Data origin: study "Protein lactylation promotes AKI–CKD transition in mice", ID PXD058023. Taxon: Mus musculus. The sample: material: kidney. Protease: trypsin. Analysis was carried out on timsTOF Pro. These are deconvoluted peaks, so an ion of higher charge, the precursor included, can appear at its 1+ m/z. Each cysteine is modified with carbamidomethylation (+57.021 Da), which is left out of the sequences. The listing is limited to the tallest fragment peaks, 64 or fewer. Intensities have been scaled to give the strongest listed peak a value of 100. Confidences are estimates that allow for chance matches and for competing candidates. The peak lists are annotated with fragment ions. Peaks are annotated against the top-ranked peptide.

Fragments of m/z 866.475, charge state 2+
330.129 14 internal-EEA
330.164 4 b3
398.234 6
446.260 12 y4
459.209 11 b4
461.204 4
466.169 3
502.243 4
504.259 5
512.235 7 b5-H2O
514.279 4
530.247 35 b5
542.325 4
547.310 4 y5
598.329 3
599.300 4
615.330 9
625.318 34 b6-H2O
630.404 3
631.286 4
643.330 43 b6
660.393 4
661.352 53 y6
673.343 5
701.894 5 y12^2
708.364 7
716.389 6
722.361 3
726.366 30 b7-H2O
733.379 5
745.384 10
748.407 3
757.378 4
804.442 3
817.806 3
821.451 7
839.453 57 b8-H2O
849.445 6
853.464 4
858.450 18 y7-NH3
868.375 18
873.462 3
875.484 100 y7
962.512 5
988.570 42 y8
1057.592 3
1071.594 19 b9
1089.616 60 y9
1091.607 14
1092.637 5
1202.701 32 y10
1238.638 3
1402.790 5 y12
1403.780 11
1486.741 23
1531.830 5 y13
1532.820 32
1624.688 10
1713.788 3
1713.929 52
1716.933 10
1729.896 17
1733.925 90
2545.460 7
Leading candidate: TVEEALTIK[+86.0368]NTDIAK - very likely
PTMs: hydroxyisobutyrylation on K9
Formula: C75H130N18O28
Theoretical neutral mass: 1730.9302 Da
Matched intensity: 58%
Bond coverage: 10 of 14
Precursor neutral mass: 1730.935 Da
Residues the ladder does not order: T1-V2, D12-K15